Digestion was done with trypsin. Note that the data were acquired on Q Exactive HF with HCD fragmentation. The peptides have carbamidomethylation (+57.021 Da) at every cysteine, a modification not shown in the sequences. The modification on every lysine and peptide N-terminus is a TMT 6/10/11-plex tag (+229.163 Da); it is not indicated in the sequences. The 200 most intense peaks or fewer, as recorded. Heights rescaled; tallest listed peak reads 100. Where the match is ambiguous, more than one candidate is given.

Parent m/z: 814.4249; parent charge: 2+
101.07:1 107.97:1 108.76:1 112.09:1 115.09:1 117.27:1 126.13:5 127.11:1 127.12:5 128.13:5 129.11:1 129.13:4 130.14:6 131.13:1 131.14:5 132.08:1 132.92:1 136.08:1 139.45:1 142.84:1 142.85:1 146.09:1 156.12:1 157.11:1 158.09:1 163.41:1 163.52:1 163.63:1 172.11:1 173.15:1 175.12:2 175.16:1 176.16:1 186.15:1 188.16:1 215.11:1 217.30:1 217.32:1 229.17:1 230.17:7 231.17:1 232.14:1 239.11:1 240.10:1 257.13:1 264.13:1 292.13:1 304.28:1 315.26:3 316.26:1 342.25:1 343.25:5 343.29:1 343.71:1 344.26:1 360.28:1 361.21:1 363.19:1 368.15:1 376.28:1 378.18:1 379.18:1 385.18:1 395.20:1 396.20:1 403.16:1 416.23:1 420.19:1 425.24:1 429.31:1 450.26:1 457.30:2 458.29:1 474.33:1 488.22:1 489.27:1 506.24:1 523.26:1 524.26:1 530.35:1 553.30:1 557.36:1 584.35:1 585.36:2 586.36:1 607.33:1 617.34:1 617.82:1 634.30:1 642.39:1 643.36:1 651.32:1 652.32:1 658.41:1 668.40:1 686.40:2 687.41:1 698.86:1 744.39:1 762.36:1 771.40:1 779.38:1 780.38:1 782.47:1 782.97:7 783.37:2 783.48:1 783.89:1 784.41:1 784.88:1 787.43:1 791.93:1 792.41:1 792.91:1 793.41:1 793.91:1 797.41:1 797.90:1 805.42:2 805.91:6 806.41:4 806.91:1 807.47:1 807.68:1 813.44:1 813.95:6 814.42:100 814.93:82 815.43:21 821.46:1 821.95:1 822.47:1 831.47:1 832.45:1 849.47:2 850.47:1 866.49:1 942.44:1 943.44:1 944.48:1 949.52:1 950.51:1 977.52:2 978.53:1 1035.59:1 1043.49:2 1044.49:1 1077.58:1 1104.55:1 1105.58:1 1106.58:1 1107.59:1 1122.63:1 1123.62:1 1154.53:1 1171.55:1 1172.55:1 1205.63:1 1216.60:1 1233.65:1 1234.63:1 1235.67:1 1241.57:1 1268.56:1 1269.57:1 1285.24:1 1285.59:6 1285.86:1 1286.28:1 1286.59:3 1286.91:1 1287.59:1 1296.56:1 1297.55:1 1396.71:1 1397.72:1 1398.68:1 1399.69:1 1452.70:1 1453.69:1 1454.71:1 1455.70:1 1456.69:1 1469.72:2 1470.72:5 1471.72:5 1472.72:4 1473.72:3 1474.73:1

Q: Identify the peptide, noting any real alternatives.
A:
1. INQTYQQQYGR (confident)

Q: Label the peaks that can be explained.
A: 175.12 y_1, 232.14 y_2, 395.20 y_3, 523.26 y_4, 651.32 y_5, 779.38 y_6, 942.44 y_7, 1043.49 y_8, 1171.55 y_9, 1285.59 y_10, 343.25 b_1, 457.30 b_2, 585.36 b_3, 686.40 b_4, 849.47 b_5, 977.52 b_6, 1105.58 b_7, 1233.65 b_8, 1396.71 b_9, 157.11 y_1-H2O, 158.09 y_1-NH3, 215.11 y_2-NH3, 378.18 y_3-NH3, 506.24 y_4-NH3, 634.30 y_5-NH3, 762.36 y_6-NH3, 1154.53 y_9-NH3, 1268.56 y_10-NH3, 668.40 b_4-H2O, 832.45 b_5-NH3, 315.26 a_1, 429.31 a_2, 557.36 a_3, 658.41 a_4, 1077.58 a_7, 805.42 p-H2O^2+, 805.91 p-NH3^2+, 814.42 p^2+, 257.13 internal QQ, 264.13 internal YQ-CO, 292.13 internal YQ, 385.18 internal QQQ, 420.19 internal YQQ, 101.07 imm. Q, 112.09 imm. R-NH3, 129.11 imm. R, 136.08 imm. Y, 230.17 tag ion, 126.13 tag reporter, 127.12 tag reporter, 128.13 tag reporter, 129.13 tag reporter, 130.14 tag reporter, 131.14 tag reporter, 231.17 tag ion iso1, 316.26 a_1 iso1, 344.26 b_1 iso1, 379.18 y_3-NH3 iso1, 396.20 y_3 iso1, 586.36 b_3 iso1, 652.32 y_5 iso1, 687.41 b_4 iso1, 780.38 y_6 iso1, 806.41 p-NH3^2+ iso1, 806.91 p-NH3^2+ iso2, 814.93 p^2+ iso1, 815.43 p^2+ iso2, 850.47 b_5 iso1, 943.44 y_7 iso1, 978.53 b_6 iso1, 1044.49 y_8 iso1, 1106.58 b_7 iso1, 1172.55 y_9 iso1, 1269.57 y_10-NH3 iso1, 1286.59 y_10 iso1, 1287.59 y_10 iso2, 1397.72 b_9 iso1

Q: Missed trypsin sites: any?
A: No.

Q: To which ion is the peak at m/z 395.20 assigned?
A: Peak at m/z 395.20, assigned y_3: the last 3 residues (YGR), charge 1+.

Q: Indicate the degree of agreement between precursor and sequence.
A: A theoretical m/z of 814.4231 puts the error at +2.2 ppm.